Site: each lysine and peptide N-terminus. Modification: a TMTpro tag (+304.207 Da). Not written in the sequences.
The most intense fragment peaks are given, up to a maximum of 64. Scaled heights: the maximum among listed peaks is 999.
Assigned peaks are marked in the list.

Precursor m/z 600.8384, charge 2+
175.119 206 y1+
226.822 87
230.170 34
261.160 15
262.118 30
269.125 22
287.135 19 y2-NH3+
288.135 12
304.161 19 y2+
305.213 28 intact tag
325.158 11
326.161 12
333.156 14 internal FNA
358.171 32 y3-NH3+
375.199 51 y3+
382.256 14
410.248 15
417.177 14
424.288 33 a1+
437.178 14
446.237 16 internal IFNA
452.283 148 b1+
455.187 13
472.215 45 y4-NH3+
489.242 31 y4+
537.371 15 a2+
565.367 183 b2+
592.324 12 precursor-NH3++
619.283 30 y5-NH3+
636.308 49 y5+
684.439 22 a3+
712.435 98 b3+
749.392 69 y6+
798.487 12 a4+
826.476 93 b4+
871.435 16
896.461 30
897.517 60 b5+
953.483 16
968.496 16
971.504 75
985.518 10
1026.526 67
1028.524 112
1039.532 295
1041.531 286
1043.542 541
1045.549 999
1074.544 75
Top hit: FIFNAER
How sure: near certain
PTMs: only the fixed ones
Elemental formula: C50[13C]7H86N12[15N]2O14
Calculated mass: 1199.6623 Da
Mass error: -0.1 ppm
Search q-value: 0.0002
Order taken from the database: none

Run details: Peptides were generated by digestion with trypsin. Recorded on Orbitrap Fusion Lumos.